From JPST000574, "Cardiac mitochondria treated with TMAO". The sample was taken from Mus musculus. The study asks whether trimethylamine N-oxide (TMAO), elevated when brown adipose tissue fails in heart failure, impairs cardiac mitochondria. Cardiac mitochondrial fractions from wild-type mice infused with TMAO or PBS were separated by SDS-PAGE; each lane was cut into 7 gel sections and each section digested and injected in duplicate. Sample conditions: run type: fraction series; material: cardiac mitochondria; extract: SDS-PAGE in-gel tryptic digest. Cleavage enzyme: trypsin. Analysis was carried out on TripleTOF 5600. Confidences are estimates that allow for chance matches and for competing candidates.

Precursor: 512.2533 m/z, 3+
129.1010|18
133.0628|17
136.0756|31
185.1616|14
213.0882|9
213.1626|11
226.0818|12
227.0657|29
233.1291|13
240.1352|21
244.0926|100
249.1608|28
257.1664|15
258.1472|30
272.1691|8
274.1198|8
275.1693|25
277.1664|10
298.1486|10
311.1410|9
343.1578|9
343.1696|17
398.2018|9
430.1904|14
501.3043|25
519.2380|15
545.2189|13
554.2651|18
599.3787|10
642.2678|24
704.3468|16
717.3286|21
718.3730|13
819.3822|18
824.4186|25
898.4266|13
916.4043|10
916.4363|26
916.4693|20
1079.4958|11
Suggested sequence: DQVIYPDGKEDQK, confident
Theoretical neutral mass: 1533.7311 Da; Precursor error: +4.5 ppm; Protein's organism: Mus musculus; Observed mass: 1533.738 Da; Residues whose order the peaks leave open: D1-Q2, G8-K9, E10-D11, Q12-K13
Marked peaks:
129.1010 y1-H2O
136.0756 imm(Y)
213.0882 internal PD
226.0818 b2-H2O
227.0657 b2-NH3
244.0926 b2
258.1472 y2-NH3
275.1693 y2
343.1578 b3
398.2018 internal PDGK
430.1904 internal DGKE
519.2380 y4
642.2678 internal PDGKED
704.3468 y6
819.3822 y7
898.4266 y8-H2O
916.4363 y8
1079.4958 y9